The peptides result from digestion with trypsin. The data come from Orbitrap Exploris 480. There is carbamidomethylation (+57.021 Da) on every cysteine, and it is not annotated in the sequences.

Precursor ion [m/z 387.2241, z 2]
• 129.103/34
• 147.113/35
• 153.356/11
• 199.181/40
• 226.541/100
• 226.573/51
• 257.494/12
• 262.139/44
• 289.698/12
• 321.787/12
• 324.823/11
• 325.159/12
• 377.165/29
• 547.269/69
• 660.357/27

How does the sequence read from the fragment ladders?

Since the precursor at m/z 387.2241 has charge 2+, its neutral mass is 772.434 Da.

Take water plus a proton (19.018) as the start and read the y series from the C-terminus:
y1 147.113: +128.095 = K
y2 262.139: +115.026 = D
y3 377.165: +115.026 = D
y5 547.269: +170.104 = a gap that fits A + V, or G + L/I (order open)
y6 660.357: +113.088 = L/I
The last y ion falls 113.08 short of MH+, which corresponds to L/I

Reading, N- to C-terminus: LL[170.104]DDK (unresolved stretches are given as masses). Any L could be I.

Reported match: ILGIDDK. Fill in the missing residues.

170.104: GI, 170.106 by calculation
Peptide mass: 772.433 Da (calculated).

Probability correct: 99%
Ions assigned: y1-H2O (129.103) | y1 (147.113) | a2 (199.181) | y2 (262.139) | y3 (377.165) | y5 (547.269) | y6 (660.357)